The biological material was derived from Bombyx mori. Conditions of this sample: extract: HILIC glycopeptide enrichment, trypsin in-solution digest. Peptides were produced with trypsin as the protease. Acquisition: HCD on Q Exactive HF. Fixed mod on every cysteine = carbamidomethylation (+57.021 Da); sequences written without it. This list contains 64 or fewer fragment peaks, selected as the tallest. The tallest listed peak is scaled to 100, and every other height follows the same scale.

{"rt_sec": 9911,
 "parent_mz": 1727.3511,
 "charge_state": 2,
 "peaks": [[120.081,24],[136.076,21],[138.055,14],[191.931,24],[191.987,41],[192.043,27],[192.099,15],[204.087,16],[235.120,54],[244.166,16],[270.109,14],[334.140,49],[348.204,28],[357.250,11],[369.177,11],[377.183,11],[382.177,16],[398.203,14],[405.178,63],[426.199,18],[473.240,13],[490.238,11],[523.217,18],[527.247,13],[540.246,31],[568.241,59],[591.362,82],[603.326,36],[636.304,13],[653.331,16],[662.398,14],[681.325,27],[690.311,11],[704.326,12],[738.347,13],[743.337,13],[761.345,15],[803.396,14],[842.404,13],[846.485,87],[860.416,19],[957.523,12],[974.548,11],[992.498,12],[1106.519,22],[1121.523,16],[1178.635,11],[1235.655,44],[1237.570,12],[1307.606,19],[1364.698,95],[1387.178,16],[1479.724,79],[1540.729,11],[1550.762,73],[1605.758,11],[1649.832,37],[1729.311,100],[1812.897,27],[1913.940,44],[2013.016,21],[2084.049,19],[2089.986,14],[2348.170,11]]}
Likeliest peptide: GEFAYIGPDGVTYAVTYVAN(+0.98)EGGFQPSAPHIPK (99%)
Mods: deamidation on N20
Monoisotopic mass: 3452.6565 Da
Precursor error: +9.0 ppm
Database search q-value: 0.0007
From protein: LCP18 (692371, O96052)
Protein's organism: Bombyx mori
Precursor neutral mass: 3452.688 Da
Residues the ladder does not order: G1-F3, P8-V11, T12-Y13, G23-F24, P26-S27, P29-H30, P32-K33
Fragment annotation: y2 = 244.166; y3 = 357.250; y5 = 591.362; y6 = 662.398; y8 = 846.485; y9 = 974.548; y11 = 1178.635; y12 = 1235.655; y13 = 1364.698; y14 = 1479.724; y15 = 1550.762; y16 = 1649.832; y17 = 1812.897; y18 = 1913.940; y19 = 2013.016; y20 = 2084.049; y22 = 2348.170; y27 2+ = 1387.178; b3 = 334.140; b4 = 405.178; b5 = 568.241; b6 = 681.325; b7 = 738.347; b11 = 1106.519; b15 = 1540.729; b20 = 2089.986; b31 2+ = 1605.758; y9-NH3 = 957.523; a4 = 377.183; a5 = 540.246; a6 = 653.331; internal PH = 235.120; internal GPD = 270.109; internal PHI = 348.204; internal PDGV = 369.177; internal FAY = 382.177; internal PSAPHI = 603.326; imm. F = 120.081; imm. Y = 136.076